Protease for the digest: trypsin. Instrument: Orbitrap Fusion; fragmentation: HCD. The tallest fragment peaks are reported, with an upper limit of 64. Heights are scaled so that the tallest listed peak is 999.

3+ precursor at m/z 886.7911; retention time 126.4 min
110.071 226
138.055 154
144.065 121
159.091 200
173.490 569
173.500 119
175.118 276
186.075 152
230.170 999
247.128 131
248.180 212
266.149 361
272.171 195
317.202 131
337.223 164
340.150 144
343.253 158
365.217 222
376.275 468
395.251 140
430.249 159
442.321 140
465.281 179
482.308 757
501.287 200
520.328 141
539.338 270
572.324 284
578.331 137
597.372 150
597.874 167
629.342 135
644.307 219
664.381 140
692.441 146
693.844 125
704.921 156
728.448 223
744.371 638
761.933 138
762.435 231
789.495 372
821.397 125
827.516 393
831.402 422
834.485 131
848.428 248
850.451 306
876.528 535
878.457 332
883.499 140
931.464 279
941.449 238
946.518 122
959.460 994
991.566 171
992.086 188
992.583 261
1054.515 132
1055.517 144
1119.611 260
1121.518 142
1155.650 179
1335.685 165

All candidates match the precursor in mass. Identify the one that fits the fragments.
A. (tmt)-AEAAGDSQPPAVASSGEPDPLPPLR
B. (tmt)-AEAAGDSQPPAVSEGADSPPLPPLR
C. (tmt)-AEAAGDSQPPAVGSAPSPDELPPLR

B = (tmt)-AEAAGDSQPPAVSEGADSPPLPPLR. Match counts for b and y ions: 12 for A, 16 for B and 11 for C.

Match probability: 0.99
Fragment matches: 175.118 -> y_1 | 482.308 -> y_4 | 692.441 -> y_6 | 789.495 -> y_7 | 395.251 -> y_7^2 | 876.528 -> y_8 | 1119.611 -> y_11 | 1335.685 -> y_13 | 850.451 -> y_17^2 | 430.249 -> b_2 | 501.287 -> b_3 | 572.324 -> b_4 | 629.342 -> b_5 | 744.371 -> b_6 | 831.402 -> b_7 | 959.460 -> b_8 | 465.281 -> y_4-17 | 941.449 -> b_8-18 | 931.464 -> a_8 | 266.149 -> internal-PPA | 365.217 -> internal-PPAV | 230.170 -> cleaved tag